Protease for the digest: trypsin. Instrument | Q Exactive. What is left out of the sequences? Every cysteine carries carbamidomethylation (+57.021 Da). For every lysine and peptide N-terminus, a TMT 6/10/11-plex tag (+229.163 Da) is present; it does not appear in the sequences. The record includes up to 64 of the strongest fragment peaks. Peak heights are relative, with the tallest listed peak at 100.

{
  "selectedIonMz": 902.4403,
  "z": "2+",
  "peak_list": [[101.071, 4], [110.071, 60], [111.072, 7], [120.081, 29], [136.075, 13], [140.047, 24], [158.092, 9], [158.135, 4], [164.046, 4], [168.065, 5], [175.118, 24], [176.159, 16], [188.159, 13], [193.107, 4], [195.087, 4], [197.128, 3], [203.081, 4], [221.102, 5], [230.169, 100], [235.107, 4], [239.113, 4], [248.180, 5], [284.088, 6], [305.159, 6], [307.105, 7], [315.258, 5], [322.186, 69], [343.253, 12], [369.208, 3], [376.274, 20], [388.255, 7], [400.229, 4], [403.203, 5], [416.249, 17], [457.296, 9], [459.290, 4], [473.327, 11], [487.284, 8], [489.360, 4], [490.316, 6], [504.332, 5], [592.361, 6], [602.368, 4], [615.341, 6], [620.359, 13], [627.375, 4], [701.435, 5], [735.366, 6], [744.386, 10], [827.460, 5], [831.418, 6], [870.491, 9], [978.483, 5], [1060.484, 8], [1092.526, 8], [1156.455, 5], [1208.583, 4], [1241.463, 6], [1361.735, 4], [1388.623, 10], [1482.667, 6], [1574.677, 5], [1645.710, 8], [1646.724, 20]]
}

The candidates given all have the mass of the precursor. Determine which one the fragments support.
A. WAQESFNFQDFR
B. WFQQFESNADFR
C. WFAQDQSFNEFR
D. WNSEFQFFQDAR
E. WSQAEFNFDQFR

The answer is A. Matching b and y ions: 12 for A, 5 for B, 6 for C, 3 for D and 8 for E.

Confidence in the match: confident
Explained peaks:
ion	m/z
Imm-Q	101.071
Imm-F	120.081
y1-NH3+	158.092
y1+	175.118
intact tag	230.169
y2-NH3+	305.159
y2+	322.186
a1+	388.255
b1+	416.249
a2+	459.290
b2+	487.284
b3+	615.341
b4+	744.386
b5+	831.418
b6+	978.483
y8+	1060.484
b7+	1092.526
y11+	1388.623
b10+	1482.667